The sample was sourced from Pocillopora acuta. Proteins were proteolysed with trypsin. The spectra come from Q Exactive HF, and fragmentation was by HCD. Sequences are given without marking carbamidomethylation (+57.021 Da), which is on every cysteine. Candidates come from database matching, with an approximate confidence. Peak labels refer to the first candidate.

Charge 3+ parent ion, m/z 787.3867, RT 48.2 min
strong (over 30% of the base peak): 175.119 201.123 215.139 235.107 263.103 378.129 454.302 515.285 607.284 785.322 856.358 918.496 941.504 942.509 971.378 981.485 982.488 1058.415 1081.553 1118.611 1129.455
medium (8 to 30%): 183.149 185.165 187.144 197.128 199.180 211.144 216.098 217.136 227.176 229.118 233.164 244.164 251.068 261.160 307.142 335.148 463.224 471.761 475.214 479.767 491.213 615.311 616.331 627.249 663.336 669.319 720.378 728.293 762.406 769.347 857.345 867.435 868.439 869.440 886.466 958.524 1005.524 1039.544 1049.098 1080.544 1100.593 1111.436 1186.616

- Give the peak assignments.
  785.322 [y6], 1058.415 [y9], 856.358 [y7], 1129.455 [y10], 971.378 [y8], 1118.611 [b11], 175.119 [y1], 215.139 [b2], 627.249 [y4], 335.148 [y2], 762.406 [b7], 1111.436 [y10-H2O], 728.293 [y5], 187.144 [a2], 1100.593 [b11-H2O], 197.128 [b2-H2O], 244.164 [a3], 663.336 [b6], 958.524 [b9-H2O]

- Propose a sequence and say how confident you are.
  - LTGVEYVITAAIASDAGTYECR (99%)

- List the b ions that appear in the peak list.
  b2, b6, b7 and b11.

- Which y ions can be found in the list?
  y1, y2, y4, y5, y6, y7, y8, y9 and y10.

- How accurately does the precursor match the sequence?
  Compared with the calculated m/z (787.3861), the error amounts to +0.7 ppm.

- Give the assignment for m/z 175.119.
  For m/z 175.119, the assignment is y1: the last residue (R), charge 1+.